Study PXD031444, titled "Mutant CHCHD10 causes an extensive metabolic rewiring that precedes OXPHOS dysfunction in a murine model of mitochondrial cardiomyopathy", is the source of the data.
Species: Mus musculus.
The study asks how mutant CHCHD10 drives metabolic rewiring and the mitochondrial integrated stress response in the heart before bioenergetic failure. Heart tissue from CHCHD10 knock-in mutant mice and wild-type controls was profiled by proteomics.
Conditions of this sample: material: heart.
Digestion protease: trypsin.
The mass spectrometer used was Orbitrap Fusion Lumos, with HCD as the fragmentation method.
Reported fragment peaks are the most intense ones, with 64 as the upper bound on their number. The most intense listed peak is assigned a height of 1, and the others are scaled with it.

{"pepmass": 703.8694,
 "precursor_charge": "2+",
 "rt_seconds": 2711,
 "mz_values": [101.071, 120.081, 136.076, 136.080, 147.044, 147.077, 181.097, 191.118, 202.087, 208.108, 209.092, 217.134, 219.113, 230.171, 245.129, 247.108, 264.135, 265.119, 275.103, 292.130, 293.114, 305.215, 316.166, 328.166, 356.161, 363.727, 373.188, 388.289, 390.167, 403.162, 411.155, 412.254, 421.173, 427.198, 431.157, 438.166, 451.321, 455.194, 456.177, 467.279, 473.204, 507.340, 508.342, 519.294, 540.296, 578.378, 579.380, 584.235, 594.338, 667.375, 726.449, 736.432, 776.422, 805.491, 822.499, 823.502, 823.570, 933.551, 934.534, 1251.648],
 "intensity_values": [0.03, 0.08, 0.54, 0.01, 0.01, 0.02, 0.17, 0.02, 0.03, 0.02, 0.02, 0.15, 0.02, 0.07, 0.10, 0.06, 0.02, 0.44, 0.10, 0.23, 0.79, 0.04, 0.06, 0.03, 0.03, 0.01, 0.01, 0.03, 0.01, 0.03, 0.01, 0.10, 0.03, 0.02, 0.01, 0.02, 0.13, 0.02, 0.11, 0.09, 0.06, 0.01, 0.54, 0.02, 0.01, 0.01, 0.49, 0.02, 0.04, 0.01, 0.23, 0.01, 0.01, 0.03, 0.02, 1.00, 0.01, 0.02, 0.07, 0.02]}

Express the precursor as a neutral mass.
Result 1405.724 Da; calc: (m/z − 1.00728) × 2.

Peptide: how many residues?
9 amino acid residues.

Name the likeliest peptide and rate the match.
YEYQPFAGK[TMTpro], probability 99%

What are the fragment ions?
451.321 y1
508.342 y2
579.380 y3
726.449 y4
363.727 y4^2
823.502 y5
412.254 y5^2
293.114 b2
456.177 b3
584.235 b4
934.534 y6-NH3
275.103 b2-H2O
438.166 b3-H2O
265.119 a2
191.118 internal FA-CO
217.134 internal PF-CO
219.113 internal FA
245.129 internal PF
264.135 internal YQ-CO
292.130 internal YQ
316.166 internal PFA
373.188 internal QPF
403.162 internal EYQ-H2O
421.173 internal EYQ
101.071 imm(Q)
120.081 imm(F)
136.076 imm(Y)
305.215 cleaved tag

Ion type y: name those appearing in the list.
y1, y2, y3, y4 and y5.